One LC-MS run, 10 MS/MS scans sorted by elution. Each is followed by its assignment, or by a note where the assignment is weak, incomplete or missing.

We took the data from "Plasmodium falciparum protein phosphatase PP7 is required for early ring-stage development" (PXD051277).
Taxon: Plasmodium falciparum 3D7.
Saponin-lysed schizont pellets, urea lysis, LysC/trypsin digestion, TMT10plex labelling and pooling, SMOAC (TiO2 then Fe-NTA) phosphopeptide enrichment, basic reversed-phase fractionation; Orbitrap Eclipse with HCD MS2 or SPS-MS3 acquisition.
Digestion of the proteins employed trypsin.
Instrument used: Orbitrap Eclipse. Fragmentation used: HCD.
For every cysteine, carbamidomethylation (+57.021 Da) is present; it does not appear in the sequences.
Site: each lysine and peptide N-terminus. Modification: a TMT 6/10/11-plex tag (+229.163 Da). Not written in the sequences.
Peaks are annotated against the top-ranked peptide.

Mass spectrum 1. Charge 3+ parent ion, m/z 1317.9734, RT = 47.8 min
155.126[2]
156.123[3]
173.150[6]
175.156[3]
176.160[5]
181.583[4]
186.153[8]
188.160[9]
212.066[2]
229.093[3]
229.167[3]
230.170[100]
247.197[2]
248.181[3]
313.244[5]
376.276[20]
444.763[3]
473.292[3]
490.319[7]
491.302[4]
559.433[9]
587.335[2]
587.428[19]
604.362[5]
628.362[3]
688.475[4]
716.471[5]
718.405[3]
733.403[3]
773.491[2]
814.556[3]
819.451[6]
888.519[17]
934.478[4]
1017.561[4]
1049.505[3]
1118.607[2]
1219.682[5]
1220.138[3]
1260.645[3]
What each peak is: {"y1": 376.276, "y2": 490.319, "y3": 604.362, "y4": 718.405, "y5": 819.451, "y6": 934.478, "y7": 1049.505, "b1": 587.428, "b2": 716.471, "b3": 773.491, "b4": 888.519, "b4^2": 444.763, "b5": 1017.561, "b7": 1260.645, "y2-NH3": 473.292, "y3-NH3": 587.335, "a1": 559.433, "a2": 688.475, "whole tag": 230.170}
Plausible peptides:
1. KEGDEENNNNNNNEEINKDDDTNNNK as its M+1 isotope (90%)

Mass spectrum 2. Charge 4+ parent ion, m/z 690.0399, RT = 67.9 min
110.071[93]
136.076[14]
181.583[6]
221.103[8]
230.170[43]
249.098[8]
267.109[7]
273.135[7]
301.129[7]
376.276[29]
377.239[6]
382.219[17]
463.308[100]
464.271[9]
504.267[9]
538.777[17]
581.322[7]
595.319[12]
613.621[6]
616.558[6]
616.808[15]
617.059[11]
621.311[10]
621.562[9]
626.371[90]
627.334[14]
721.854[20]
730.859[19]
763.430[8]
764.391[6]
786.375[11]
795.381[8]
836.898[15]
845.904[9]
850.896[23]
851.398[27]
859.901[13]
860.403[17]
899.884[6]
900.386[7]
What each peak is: {"y1": 376.276, "y2": 463.308, "y3": 626.371, "y4": 763.430, "y4^2": 382.219, "b1": 377.239, "b2": 464.271, "b3": 627.334, "b4": 764.391, "b6^2": 504.267, "b7-H3PO4^2": 538.777, "b8-H3PO4^2": 595.319, "EH-H2O internal": 249.098, "EH internal": 267.109, "YH-CO internal": 273.135, "YH internal": 301.129, "H immonium": 110.071, "Y immonium": 136.076, "whole tag": 230.170}
Plausible peptides:
1. FSYHSRS(ph)IS(ph)S(ph)DEEHYSK (90%)
2. FSYHS(ph)RSIS(ph)S(ph)DEEHYSK (5%)

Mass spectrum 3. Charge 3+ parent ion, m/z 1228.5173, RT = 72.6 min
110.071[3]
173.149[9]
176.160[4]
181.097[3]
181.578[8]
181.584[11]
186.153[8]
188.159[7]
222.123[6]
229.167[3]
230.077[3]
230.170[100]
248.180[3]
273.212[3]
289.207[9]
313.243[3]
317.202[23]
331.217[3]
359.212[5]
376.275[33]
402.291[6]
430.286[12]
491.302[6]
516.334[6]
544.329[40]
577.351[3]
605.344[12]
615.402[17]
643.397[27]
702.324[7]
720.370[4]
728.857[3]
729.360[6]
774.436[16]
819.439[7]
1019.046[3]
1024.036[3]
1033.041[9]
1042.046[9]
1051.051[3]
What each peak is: {"y1": 376.275, "y2": 491.302, "y3": 605.344, "y4": 720.370, "y5": 819.439, "b1": 317.202, "b2": 430.286, "b3": 544.329, "b4": 643.397, "b5": 774.436, "a1": 289.207, "a2": 402.291, "a3": 516.334, "a4": 615.402, "ND internal": 230.077, "whole tag": 230.170}
Plausible peptides:
1. SLNVMPTCSM(ox)PGNDSDSNDNET(ph)GDVDNDK as its M+1 isotope (20%)
2. SLNVMPT(ph)CSM(ox)PGNDSDSNDNETGDVDNDK as its M+1 isotope (20%)
3. SLNVMPTCSM(ox)PGNDS(ph)DSNDNETGDVDNDK as its M+1 isotope (15%)
4. SLNVMPTCSM(ox)PGNDSDS(ph)NDNETGDVDNDK as its M+1 isotope (15%)
5. other (30%)

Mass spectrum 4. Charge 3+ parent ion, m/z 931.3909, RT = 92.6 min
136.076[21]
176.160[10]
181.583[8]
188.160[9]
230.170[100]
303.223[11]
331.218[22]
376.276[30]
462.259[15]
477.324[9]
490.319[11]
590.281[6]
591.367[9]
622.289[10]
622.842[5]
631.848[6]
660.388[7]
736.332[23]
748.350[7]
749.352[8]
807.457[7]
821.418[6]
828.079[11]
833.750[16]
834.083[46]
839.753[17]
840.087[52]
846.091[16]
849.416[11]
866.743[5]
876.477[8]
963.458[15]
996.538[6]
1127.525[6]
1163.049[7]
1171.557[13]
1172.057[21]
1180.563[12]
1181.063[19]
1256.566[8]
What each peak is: {"y1": 376.276, "y2": 477.324, "y3": 591.367, "b1": 331.218, "b2": 462.259, "b3": 622.289, "b4": 736.332, "b5": 849.416, "b6": 963.458, "y4-H3PO4": 660.388, "y5-H3PO4": 807.457, "a1": 303.223, "a5": 821.418, "Y immonium": 136.076, "whole tag": 230.170}
Plausible peptides:
1. TMCNINY(ph)EGATRS(ph)FS(ph)NTK (40%)
2. TMCNINYEGAT(ph)RS(ph)FS(ph)NTK (35%)
3. TMCNINY(ph)EGAT(ph)RSFS(ph)NTK (20%)

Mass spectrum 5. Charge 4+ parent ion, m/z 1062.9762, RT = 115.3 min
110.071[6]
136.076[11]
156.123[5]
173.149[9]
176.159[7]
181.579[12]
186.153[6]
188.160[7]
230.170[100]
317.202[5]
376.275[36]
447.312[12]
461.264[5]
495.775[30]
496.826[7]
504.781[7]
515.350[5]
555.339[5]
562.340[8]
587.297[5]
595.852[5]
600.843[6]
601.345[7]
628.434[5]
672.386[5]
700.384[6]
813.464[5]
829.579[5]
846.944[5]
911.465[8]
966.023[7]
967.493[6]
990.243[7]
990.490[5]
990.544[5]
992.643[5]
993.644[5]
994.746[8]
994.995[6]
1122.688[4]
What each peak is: {"y1": 376.275, "y5": 829.579, "y6": 992.643, "y6^2": 496.826, "b1": 317.202, "b4^2": 461.264, "y2-NH3": 515.350, "y3-NH3": 628.434, "b5-H3PO4": 990.544, "b5-H3PO4^2": 495.775, "b7-H3PO4^2": 600.843, "Y immonium": 136.076, "whole tag": 230.170, "b7-H3PO4^2+i": 601.345, "y6+i": 993.644}
Plausible peptides:
1. SSKCS(ph)PLYS(ph)EDDTEIES(ph)NEEEEYALIRK (25%)
2. SSKCS(ph)PLYSEDDT(ph)EIES(ph)NEEEEYALIRK (15%)
3. SSKCS(ph)PLY(ph)SEDDTEIES(ph)NEEEEYALIRK (15%)
4. SSKCS(ph)PLYS(ph)EDDT(ph)EIESNEEEEYALIRK (10%)
5. other (35%)

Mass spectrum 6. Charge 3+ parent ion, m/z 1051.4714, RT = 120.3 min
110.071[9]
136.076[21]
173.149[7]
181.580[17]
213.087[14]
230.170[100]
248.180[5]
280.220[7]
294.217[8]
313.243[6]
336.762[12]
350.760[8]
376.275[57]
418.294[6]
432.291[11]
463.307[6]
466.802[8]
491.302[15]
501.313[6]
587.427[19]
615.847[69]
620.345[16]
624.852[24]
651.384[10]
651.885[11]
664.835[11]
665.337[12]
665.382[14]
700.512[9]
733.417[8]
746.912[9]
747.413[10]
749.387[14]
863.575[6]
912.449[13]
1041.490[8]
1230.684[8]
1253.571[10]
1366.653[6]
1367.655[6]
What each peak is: {"y1": 376.275, "y2": 491.302, "y3": 620.345, "y4": 749.387, "y5": 912.449, "y6": 1041.490, "b1": 587.427, "b1^2": 294.217, "b2": 700.512, "b2^2": 350.760, "b3": 863.575, "b3^2": 432.291, "y8-H3PO4": 1253.571, "y9-H3PO4": 1366.653, "b4-H3PO4^2": 466.802, "b7-H3PO4^2": 664.835, "Y immonium": 136.076, "whole tag": 230.170, "b7-H3PO4^2+i": 665.337, "y9-H3PO4+i": 1367.655}
Plausible peptides:
1. KIYS(ph)S(ph)NDVYLT(ph)EEYEEDK (50%)
2. KIYS(ph)SNDVY(ph)LT(ph)EEYEEDK (45%)

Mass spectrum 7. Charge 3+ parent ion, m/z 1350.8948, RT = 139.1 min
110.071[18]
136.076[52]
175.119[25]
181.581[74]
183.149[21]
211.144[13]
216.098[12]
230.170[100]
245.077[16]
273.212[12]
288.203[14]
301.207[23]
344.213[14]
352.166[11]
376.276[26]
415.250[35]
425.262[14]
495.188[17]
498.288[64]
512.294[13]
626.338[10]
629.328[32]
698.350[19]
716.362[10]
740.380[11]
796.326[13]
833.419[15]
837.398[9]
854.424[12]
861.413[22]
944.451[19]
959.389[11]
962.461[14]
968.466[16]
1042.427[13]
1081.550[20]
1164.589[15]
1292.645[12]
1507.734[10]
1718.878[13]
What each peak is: {"y1": 175.119, "y2": 288.203, "y3": 425.262, "y4": 512.294, "y5": 626.338, "y6": 740.380, "y7": 854.424, "y8": 968.466, "y9": 1081.550, "b1": 301.207, "b2": 415.250, "y7-NH3": 837.398, "y10-CH4SO": 1164.589, "y11-CH4SO": 1292.645, "b3-H3PO4": 498.288, "b4-H3PO4": 629.328, "b5-H3PO4": 716.362, "b5-H2O": 796.326, "b6-H2O": 959.389, "a1": 273.212, "PL-CO internal": 183.149, "PL internal": 211.144, "DE internal": 245.077, "H immonium": 110.071, "Y immonium": 136.076, "whole tag": 230.170}
Plausible peptides:
1. ANT(ph)MSYTYS(ph)FDELNYPLS(ph)QQM(ox)LNNNNSHLR (15%)
2. ANT(ph)MSYT(ph)YSFDELNYPLS(ph)QQM(ox)LNNNNSHLR (10%)
3. ANT(ph)MSYTYSFDELNY(ph)PLS(ph)QQM(ox)LNNNNSHLR (10%)
4. ANT(ph)MSYT(ph)YS(ph)FDELNYPLSQQM(ox)LNNNNSHLR (5%)
5. other (60%)

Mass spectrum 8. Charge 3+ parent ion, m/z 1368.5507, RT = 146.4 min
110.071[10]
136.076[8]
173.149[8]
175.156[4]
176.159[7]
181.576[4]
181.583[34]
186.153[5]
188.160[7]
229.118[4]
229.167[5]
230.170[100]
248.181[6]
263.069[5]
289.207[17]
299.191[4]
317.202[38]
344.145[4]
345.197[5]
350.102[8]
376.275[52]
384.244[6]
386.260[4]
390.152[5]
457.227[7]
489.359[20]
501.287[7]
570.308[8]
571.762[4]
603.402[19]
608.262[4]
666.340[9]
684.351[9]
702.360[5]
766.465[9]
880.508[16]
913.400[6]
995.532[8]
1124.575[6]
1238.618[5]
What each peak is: {"y1": 376.275, "y2": 489.359, "y3": 603.402, "y4": 766.465, "y5": 880.508, "y6": 995.532, "y7": 1124.575, "y8": 1238.618, "b1": 317.202, "b3": 501.287, "b5": 702.360, "b4-H2O": 570.308, "b5-H2O": 684.351, "a1": 289.207, "a2": 386.260, "DL internal": 229.118, "M(ox)D internal": 263.069, "IDD internal": 344.145, "DLID internal": 457.227, "H immonium": 110.071, "Y immonium": 136.076, "whole tag": 230.170}
Plausible peptides:
1. SPSSNCS(ph)HNS(ph)QEYS(ph)M(ox)DLIDDLNEDNYNLK (30%)
2. SPSSNCS(ph)HNSQEY(ph)S(ph)M(ox)DLIDDLNEDNYNLK (20%)
3. SPSSNCS(ph)HNS(ph)QEY(ph)SM(ox)DLIDDLNEDNYNLK (15%)
4. other (35%)

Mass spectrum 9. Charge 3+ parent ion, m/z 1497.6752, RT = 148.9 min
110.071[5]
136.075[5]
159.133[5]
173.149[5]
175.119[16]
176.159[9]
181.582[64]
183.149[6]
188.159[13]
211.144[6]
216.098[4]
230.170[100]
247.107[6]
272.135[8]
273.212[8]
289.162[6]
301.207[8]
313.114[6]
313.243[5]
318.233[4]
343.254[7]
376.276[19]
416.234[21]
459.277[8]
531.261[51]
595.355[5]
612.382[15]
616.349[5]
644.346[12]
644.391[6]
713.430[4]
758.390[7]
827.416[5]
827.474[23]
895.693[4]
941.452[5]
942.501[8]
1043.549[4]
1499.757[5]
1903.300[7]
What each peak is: {"y1": 175.119, "y2": 289.162, "y5": 612.382, "y6": 713.430, "y7": 827.474, "y8": 942.501, "y9": 1043.549, "b1": 301.207, "b2": 416.234, "b3": 531.261, "b4": 644.346, "b5": 758.390, "y2-NH3": 272.135, "y5-NH3": 595.355, "b6-H3PO4": 827.416, "b7-H3PO4": 941.452, "a1": 273.212, "a4": 616.349, "PL-CO internal": 183.149, "PL internal": 211.144, "NT internal": 216.098, "whole tag": 230.170}
Plausible peptides:
1. ADDLNS(ph)NELDNTLS(ph)VS(ph)KTFDDNNNLTDNTPLINR (20%)
2. ADDLNS(ph)NELDNTLS(ph)VSKT(ph)FDDNNNLTDNTPLINR (15%)
3. ADDLNS(ph)NELDNTLSVS(ph)KT(ph)FDDNNNLTDNTPLINR (10%)
4. ADDLNS(ph)NELDNT(ph)LSVS(ph)KTFDDNNNLTDNTPLINR (10%)
5. other (45%)

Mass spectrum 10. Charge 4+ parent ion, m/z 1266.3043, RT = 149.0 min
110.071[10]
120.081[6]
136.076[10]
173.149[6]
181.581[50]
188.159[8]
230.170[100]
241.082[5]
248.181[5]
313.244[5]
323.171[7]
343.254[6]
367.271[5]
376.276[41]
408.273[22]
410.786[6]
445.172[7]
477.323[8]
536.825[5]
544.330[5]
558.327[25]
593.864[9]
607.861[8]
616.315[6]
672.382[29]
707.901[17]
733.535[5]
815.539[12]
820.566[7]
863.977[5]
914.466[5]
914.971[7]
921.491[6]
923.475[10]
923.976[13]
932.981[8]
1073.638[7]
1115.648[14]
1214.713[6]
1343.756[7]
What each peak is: none
Plausible peptides: no reliable match